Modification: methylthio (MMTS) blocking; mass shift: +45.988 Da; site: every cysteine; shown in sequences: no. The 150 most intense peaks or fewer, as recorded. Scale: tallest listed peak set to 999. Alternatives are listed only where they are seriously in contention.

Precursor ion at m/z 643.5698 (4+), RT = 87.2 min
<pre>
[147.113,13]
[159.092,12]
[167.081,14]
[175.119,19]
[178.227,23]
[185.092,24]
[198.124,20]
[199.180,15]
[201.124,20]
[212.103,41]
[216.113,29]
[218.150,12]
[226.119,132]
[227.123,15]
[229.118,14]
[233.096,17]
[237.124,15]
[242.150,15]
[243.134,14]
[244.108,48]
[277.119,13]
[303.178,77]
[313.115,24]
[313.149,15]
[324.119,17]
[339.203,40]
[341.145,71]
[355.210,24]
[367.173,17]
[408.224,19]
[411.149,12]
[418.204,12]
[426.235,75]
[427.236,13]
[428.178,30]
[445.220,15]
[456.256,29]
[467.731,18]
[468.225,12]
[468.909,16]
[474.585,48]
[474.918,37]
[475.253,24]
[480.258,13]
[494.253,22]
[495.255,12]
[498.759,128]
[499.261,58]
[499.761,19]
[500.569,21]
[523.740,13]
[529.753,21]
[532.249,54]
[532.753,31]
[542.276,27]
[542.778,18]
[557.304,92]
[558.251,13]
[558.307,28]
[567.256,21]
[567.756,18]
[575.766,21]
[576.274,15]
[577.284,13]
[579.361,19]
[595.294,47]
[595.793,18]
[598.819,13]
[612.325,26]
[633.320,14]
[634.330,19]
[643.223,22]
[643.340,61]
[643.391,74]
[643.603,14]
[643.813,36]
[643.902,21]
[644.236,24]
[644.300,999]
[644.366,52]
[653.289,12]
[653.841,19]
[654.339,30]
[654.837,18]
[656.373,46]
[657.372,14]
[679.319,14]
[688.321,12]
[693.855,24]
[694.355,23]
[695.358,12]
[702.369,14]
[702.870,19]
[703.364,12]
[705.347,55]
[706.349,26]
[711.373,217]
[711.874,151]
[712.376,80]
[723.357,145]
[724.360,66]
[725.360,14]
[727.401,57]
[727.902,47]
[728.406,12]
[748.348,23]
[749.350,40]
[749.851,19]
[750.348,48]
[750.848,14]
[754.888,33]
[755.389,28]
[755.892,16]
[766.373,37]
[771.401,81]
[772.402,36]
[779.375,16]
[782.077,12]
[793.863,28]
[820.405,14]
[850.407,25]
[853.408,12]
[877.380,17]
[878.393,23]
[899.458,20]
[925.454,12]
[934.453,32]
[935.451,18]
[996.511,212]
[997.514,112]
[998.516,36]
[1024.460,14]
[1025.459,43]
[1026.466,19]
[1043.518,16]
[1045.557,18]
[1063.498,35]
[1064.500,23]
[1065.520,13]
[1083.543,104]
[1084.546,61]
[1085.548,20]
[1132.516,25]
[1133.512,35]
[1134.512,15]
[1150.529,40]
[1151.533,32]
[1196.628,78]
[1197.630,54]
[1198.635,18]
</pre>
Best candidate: GWIHTQPNESPQLSPQDVTTHAK
Confidence in the match: confident, 99%
Formula: C112H171N33O37
Mass error: -0.5 ppm
Bond coverage: 19 of 22
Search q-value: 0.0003
From protein: Pre-mRNA-processing-splicing factor 8 (Prpf8, Q99PV0)
Protein positions: 2176-2198
Marked peaks:
- 147.113: y(1)
- 159.092: imm W
- 167.081: SP-H2O internal
- 185.092: SP internal
- 198.124: QP-CO internal
- 201.124: y(2)-NH3
- 212.103: PN internal
- 216.113: a(2)
- 218.150: y(2)
- 226.119: QP internal
- 227.123: QP internal isotope
- 242.150: QL internal
- 244.108: b(2)
- 313.149: SPQ internal
- 339.203: PQL internal
- 341.145: PNE internal
- 355.210: y(3)
- 367.173: HTQ internal
- 426.235: SPQL internal
- 427.236: SPQL internal isotope
- 428.178: PNES internal
- 456.256: y(4)
- 467.731: b(8)^2
- 474.585: y(13)^3
- 474.918: y(13)^3 isotope
- 475.253: y(13)^3 2nd isotope
- 480.258: IHTQ internal
- 494.253: b(4)
- 495.255: b(4) isotope
- 498.759: y(9)^2
- 499.261: y(9)^2 isotope
- 499.761: y(9)^2 2nd isotope
- 523.740: b(9)-NH3^2
- 532.249: b(9)^2
- 532.753: b(9)^2 isotope
- 542.276: y(10)^2
- 542.778: y(10)^2 isotope
- 557.304: y(5)
- 558.307: y(5) isotope
- 567.256: b(10)-NH3^2
- 567.756: b(10)-NH3^2 isotope
- 575.766: b(10)^2
- 595.294: b(5)
- 598.819: y(11)^2
- 653.289: PNESPQ internal
- 653.841: y(12)-H2O^2
- 654.339: y(12)-NH3^2
- 654.837: y(12)-NH3^2 isotope
- 656.373: y(6)
- 657.372: y(6) isotope
- 679.319: b(12)-H2O^2
- 688.321: b(12)^2
- 695.358: a(6)
- 702.369: y(13)-H2O^2
- 702.870: y(13)-H2O^2 isotope
- 705.347: b(6)-H2O
- 706.349: b(6)-H2O isotope
- 711.373: y(13)^2
- 711.874: y(13)^2 isotope
- 712.376: y(13)^2 2nd isotope
- 723.357: b(6)
- 724.360: b(6) isotope
- 725.360: b(6) 2nd isotope
- 754.888: y(14)^2
- 755.389: y(14)^2 isotope
- 755.892: y(14)^2 2nd isotope
- 771.401: y(7)
- 772.402: y(7) isotope
- 779.375: b(14)-H2O^2
- 820.405: b(7)
- 899.458: y(8)
- 934.453: b(8)
- 935.451: b(8) isotope
- 996.511: y(9)
- 997.514: y(9) isotope
- 998.516: y(9) 2nd isotope
- 1063.498: b(9)
- 1064.500: b(9) isotope
- 1083.543: y(10)
- 1084.546: y(10) isotope
- 1085.548: y(10) 2nd isotope
- 1132.516: b(10)-H2O
- 1133.512: b(10)-H2O isotope
- 1134.512: b(10)-H2O 2nd isotope
- 1150.529: b(10)
- 1151.533: b(10) isotope
- 1196.628: y(11)
- 1197.630: y(11) isotope
- 1198.635: y(11) 2nd isotope

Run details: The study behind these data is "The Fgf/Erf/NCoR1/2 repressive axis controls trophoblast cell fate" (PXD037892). Taxon: Mus musculus. The digestion used trypsin. Method used for fragmentation: HCD.